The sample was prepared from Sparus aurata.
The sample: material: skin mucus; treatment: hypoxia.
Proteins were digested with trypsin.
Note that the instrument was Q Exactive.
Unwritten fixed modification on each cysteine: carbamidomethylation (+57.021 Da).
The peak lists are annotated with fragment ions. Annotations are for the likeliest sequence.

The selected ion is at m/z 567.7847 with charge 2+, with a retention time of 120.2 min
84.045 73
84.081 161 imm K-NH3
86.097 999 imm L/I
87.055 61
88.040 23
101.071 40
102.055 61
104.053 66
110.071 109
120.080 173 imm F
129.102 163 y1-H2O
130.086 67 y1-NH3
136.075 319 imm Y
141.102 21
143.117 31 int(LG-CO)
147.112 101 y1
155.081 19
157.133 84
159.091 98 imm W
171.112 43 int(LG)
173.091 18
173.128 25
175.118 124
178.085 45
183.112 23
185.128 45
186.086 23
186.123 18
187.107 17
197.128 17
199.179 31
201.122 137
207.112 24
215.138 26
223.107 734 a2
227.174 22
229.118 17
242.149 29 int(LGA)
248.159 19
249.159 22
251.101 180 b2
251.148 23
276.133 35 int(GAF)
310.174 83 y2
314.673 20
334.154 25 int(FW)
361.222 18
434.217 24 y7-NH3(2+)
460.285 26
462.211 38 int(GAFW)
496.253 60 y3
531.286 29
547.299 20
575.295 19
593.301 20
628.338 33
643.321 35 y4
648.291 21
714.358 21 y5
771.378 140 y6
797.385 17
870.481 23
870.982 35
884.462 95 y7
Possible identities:
1. SYLGAFWYK: 0.99
Modifications: none
Monoisotopic mass: 1133.5546 Da
Error: +0.2 ppm
Cleavages seen: 7 of 8
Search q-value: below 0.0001
Protein match: Microfibril-associated glycoprotein 4-like (LOC115578174, A0A671WQ34)
Organism: Sparus aurata
Stretches of unproven order: S1-Y2